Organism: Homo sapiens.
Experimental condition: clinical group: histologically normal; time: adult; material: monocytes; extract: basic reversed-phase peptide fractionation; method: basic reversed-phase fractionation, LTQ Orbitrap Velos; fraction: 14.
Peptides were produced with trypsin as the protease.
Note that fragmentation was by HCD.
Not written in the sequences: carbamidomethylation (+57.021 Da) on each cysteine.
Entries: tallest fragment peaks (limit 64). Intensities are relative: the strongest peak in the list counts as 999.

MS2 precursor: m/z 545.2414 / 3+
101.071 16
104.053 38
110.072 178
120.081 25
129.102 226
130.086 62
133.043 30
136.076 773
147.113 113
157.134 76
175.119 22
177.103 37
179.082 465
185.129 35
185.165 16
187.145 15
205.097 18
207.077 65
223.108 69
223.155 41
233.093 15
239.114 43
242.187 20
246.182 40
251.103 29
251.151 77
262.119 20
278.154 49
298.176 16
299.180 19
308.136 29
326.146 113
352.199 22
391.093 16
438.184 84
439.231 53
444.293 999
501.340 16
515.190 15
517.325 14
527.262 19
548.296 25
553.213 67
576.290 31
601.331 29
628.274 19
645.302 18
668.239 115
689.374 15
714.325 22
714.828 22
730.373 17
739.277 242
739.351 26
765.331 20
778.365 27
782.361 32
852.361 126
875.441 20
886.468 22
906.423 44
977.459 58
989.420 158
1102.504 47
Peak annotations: 136.08: imm. Y; 179.08: a1; 739.28: y6; 129.10: y1-H2O; 110.07: imm. H; 989.42: y8; 852.36: y7; 668.24: y5; 326.15: internal STH; 147.11: y1; 438.18: y3; 251.15: internal HL; 157.13: internal LA-CO; 553.21: y4; 207.08: b1; 130.09: y1-NH3; 439.23: internal STHL; 278.15: y2; 1102.50: y9; 239.11: internal TH; 223.16: internal HL-CO; 104.05: imm. M; 185.13: internal LA; 782.36: b6; 133.04: imm. C(cam); 308.14: internal STH-H2O; 714.83: y12++ M+1; 352.20: internal THL; 714.33: y12++; 645.30: b5; 391.09: internal DDC
ID: (+43.01)-YSTHLHLADDCMK
Confidence in the match: 0.99
Formula: C68H104N20O23S2; Monoisotopic mass: 1632.7025 Da; Error: -0.1 ppm; Explained intensity: 66%; Taxon: Homo sapiens; Observed mass: 1632.702 Da; Order taken from the database: S2-H4